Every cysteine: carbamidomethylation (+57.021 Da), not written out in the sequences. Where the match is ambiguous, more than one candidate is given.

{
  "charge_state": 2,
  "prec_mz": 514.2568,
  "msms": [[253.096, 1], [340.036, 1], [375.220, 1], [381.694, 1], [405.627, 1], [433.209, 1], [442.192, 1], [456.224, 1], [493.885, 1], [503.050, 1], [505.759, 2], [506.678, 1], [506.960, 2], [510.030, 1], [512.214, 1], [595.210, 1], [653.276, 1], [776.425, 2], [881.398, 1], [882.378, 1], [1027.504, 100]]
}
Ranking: {"DHGEK(+86.04)LDK": "40%", "anything else": "60%"}
Neutral mass: 1026.499 Da
Ions assigned: prec = 1027.504, b5 = 653.276, b2 = 253.096, y3 = 375.220, b7 = 881.398

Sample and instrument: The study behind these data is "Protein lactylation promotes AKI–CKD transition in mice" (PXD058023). Sample organism: Mus musculus. Proteolysis: trypsin. The measurements were made on timsTOF Pro. Processing: isotope clusters collapsed and converted to charge 1; other peaks left as measured.